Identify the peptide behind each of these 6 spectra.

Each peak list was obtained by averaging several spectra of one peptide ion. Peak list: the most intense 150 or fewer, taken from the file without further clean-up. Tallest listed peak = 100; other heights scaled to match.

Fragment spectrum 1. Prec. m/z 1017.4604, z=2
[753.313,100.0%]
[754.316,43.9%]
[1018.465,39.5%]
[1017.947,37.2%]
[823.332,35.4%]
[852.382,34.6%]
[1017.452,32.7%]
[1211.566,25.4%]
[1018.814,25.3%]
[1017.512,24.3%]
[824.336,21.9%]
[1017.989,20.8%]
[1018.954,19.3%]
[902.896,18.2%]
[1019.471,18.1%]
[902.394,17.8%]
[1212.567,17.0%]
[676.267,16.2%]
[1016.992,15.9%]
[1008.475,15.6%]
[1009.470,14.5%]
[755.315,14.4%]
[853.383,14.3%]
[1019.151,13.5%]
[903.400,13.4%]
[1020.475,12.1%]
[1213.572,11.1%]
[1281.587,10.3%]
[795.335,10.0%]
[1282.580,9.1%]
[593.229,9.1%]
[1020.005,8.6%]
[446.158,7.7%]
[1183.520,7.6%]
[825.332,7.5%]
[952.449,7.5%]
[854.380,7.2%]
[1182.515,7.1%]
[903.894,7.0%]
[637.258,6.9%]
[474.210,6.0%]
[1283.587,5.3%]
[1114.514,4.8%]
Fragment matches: 753.313 y6, 754.316 y6 M+1, 1018.465 precursor++ M+2, 1017.947 precursor++ M+1, 823.332 b7, 852.382 y7, 1017.452 precursor++, 1211.566 y10, 824.336 b7 M+1, 1018.954 precursor++ M+3, 902.896 y15++ M+1, 902.394 y15++, 1212.567 y10 M+1, 676.267 b6, 755.315 y6 M+2, 853.383 y7 M+1, 903.400 y15++ M+2, 1213.572 y10 M+2, 1281.587 b11, 795.335 a7, 1282.580 b11 M+1, 446.158 internal WGSD, 1183.520 b10 M+1, 825.332 b7 M+2, 854.380 y7 M+2, 1182.515 b10, 903.894 y15++ M+3, 474.210 b4, 1283.587 b11 M+2, 1114.514 y9
Interpretation: VMWGSDFPYVVPEC[Carbamidomethyl]GYK
Confidence: highly likely, 90%

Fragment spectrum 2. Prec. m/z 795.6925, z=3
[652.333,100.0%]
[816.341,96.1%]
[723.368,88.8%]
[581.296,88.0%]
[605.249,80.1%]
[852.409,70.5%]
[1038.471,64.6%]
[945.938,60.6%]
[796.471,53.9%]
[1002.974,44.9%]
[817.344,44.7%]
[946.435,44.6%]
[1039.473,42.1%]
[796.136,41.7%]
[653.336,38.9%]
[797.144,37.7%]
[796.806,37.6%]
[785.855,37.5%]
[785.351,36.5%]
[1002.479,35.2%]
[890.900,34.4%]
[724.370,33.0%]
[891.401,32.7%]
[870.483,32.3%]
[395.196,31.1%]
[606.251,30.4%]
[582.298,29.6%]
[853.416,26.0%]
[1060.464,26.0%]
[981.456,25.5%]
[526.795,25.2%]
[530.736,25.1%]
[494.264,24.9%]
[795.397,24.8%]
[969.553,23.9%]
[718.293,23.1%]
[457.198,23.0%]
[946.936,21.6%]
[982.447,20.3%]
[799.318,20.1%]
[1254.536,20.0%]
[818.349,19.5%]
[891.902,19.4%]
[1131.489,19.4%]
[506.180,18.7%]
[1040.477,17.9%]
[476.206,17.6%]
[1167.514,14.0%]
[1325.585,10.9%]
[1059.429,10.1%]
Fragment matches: 652.333 y6, 816.341 b7, 723.368 y7, 581.296 y5, 605.249 b5, 852.409 y8, 1038.471 y10, 817.344 b7 M+1, 1039.473 y10 M+1, 653.336 y6 M+1, 785.855 y15++ M+1, 785.351 y15++, 890.900 y17++, 724.370 y7 M+1, 891.401 y17++ M+1, 395.196 y3, 606.251 b5 M+1, 582.298 y5 M+1, 853.416 y8 M+1, 1060.464 b9, 981.456 y9, 494.264 y4, 982.447 y9 M+1, 799.318 b7-NH3, 1254.536 y12, 818.349 b7 M+2, 891.902 y17++ M+2, 1131.489 b10, 506.180 internal NFDE, 1040.477 y10 M+2, 476.206 b4, 1167.514 y11, 1325.585 y13
Interpretation: VNFDEPNPFASEGEEAASVGYR
Confidence: almost certain, 99%

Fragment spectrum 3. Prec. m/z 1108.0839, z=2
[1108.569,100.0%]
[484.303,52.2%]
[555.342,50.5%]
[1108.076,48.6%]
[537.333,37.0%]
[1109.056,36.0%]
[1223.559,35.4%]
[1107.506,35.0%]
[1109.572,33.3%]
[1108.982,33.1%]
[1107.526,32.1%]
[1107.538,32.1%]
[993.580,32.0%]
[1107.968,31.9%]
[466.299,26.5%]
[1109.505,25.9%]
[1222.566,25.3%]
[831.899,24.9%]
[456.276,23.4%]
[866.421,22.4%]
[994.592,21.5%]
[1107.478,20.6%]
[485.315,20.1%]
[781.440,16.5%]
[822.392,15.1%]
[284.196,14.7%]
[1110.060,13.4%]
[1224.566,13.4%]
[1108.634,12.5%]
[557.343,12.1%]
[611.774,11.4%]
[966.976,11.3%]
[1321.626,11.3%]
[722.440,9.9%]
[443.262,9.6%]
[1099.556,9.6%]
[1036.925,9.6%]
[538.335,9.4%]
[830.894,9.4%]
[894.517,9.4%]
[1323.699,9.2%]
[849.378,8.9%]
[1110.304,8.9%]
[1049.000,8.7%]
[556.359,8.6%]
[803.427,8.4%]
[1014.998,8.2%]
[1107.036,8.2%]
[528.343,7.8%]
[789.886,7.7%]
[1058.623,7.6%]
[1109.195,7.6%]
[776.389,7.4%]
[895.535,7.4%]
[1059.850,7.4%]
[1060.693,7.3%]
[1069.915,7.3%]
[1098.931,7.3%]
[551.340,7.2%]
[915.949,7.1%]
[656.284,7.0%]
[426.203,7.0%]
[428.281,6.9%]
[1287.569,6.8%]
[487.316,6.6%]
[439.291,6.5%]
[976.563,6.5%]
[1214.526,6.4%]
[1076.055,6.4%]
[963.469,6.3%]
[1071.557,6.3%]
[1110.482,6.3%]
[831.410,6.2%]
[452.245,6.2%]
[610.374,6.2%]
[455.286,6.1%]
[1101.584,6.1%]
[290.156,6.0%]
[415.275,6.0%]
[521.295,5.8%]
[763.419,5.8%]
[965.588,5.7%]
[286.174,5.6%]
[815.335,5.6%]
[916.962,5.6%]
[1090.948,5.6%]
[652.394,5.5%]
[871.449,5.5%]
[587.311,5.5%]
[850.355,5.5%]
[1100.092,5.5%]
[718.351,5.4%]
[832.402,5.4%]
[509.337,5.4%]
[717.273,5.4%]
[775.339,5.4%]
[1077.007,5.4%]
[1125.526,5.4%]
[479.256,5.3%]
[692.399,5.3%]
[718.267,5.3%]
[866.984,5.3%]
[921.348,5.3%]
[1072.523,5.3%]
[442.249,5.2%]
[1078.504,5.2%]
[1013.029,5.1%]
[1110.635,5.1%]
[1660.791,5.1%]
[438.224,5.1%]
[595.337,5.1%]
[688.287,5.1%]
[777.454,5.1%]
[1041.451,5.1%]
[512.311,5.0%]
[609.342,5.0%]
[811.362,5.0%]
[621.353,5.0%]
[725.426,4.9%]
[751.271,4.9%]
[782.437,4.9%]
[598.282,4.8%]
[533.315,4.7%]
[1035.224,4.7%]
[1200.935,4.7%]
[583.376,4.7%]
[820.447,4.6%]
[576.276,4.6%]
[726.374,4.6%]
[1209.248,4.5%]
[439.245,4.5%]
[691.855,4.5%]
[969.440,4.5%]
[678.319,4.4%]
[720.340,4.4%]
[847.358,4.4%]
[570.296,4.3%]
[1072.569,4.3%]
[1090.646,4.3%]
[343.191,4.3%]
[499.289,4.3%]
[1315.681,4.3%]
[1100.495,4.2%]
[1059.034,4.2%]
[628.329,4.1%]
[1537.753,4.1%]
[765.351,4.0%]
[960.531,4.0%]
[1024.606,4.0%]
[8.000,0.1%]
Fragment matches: 1108.569 precursor++ M+1, 484.303 b5, 555.342 b6, 1108.076 precursor++, 537.333 b6-H2O, 1109.056 precursor++ M+2, 1223.559 y11 M+1, 1109.572 precursor++ M+3, 993.580 b10, 466.299 b5-H2O, 1222.566 y11, 866.421 y16++, 994.592 b10 M+1, 485.315 b5 M+1, 781.440 b8, 822.392 y15-NH3++, 284.196 b3, 1224.566 y11 M+2, 611.774 y11++, 1321.626 y12, 1099.556 precursor-NH3++, 538.335 b6-H2O M+1, 830.894 y15++, 894.517 b9, 849.378 y8, 895.535 b9 M+1, 915.949 y17++, 763.419 b8-H2O, 965.588 a10, 286.174 internal LAT, 652.394 b7, 1125.526 y10, 1660.791 y15, 782.437 b8 M+1, 576.276 y5, 439.245 internal PELV, 1090.646 b11, 343.191 internal ATVA
Interpretation: VLATVAPELVPYLTGDGTENR
Confidence: almost certain, 99%

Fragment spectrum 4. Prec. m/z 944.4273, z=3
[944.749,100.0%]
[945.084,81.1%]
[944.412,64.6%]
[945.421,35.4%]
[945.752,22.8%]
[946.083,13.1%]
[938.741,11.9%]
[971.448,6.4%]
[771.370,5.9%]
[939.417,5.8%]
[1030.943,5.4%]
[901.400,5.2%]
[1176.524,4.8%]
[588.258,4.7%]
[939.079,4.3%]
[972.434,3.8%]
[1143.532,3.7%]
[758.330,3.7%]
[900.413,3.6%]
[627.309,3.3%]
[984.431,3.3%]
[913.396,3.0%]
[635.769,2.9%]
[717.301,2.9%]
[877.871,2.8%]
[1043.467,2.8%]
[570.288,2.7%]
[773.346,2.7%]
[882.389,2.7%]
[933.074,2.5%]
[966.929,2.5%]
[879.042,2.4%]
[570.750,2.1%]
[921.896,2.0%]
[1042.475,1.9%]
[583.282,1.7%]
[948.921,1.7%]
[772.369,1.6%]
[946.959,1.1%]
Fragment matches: 944.749 precursor+++ M+1, 945.084 precursor+++ M+2, 944.412 precursor+++, 945.421 precursor+++ M+3, 938.741 precursor-NH3+++, 971.448 y10, 771.370 y8, 939.417 precursor-NH3+++ M+2, 1030.943 b21++, 939.079 precursor-NH3+++ M+1, 1143.532 y12, 900.413 y9, 627.309 y6, 984.431 b10, 913.396 b9, 570.288 y5, 773.346 y16++, 882.389 y9-H2O, 570.750 b12-H2O++, 921.896 b19-H2O++, 1042.475 y11, 583.282 b6, 772.369 y8 M+1
Interpretation: TVSGHTESNASSQLDSSTAAEGSGHQSAK
Confidence: highly likely, 90%

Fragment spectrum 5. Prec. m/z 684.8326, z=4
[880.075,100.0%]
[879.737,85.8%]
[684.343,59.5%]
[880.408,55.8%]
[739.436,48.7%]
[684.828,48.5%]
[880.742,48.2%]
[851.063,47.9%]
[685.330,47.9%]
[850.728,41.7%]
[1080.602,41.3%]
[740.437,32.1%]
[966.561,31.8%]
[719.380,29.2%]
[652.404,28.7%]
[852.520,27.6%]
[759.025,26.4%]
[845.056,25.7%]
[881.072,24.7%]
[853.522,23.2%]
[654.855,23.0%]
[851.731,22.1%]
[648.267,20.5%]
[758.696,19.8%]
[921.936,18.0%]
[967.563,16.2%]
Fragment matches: 880.075 y23+++ M+1, 879.737 y23+++, 880.408 y23+++ M+2, 739.436 y7, 684.828 precursor++++, 880.742 y23+++ M+3, 851.063 y22+++ M+1, 850.728 y22+++, 1080.602 y10, 740.437 y7 M+1, 966.561 y9, 719.380 y13++, 652.404 y6, 852.520 y8, 759.025 y20+++ M+1, 853.522 y8 M+1, 654.855 y12++, 758.696 y20+++, 921.936 y17++, 967.563 y9 M+1
Interpretation: VSEFFHFGC[Carbamidomethyl]TSEDINNLSHALALK
Confidence: highly likely, 90%

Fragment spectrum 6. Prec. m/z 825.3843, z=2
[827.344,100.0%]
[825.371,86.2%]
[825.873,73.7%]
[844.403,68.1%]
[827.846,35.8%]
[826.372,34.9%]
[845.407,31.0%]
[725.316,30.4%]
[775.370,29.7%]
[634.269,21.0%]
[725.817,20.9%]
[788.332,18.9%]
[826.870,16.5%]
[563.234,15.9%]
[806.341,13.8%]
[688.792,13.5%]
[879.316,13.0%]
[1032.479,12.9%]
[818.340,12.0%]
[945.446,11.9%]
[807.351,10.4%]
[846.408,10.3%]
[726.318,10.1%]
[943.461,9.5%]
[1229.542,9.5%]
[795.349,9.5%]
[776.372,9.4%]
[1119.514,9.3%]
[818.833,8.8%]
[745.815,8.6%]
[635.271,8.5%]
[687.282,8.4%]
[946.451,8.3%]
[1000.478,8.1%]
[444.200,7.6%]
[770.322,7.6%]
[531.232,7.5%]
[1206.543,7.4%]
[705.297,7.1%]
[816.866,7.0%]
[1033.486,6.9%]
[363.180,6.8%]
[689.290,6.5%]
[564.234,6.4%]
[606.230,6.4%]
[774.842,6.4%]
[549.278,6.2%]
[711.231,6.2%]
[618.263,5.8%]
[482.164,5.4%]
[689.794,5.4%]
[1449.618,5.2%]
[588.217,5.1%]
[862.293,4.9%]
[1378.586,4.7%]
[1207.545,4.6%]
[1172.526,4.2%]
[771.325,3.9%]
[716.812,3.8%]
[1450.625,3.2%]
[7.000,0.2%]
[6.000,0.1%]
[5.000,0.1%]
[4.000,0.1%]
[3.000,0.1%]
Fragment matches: 825.371 precursor++, 825.873 precursor++ M+1, 844.403 y8, 826.372 precursor++ M+2, 845.407 y8 M+1, 725.316 y15++, 634.269 y6, 725.817 y15++ M+1, 788.332 b9-H2O, 826.870 precursor++ M+3, 563.234 y5, 806.341 b9, 1032.479 y10, 945.446 y9, 807.351 b9 M+1, 846.408 y8 M+2, 726.318 y15++ M+2, 1119.514 y11, 635.271 y6 M+1, 687.282 b8-H2O, 946.451 y9 M+1, 444.200 b5, 531.232 b6, 1206.543 y12, 705.297 b8, 816.866 precursor-NH3++, 1033.486 y10 M+1, 564.234 y5 M+1, 774.842 y16++, 618.263 b7, 1449.618 y15, 1378.586 y14, 1207.545 y12 M+1, 1450.625 y15 M+1
Interpretation: TVAGDSSSTPIAGDSER
Confidence: almost certain, 99%

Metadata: The sample is from Zea mays. MS/MS fragmentation: CID.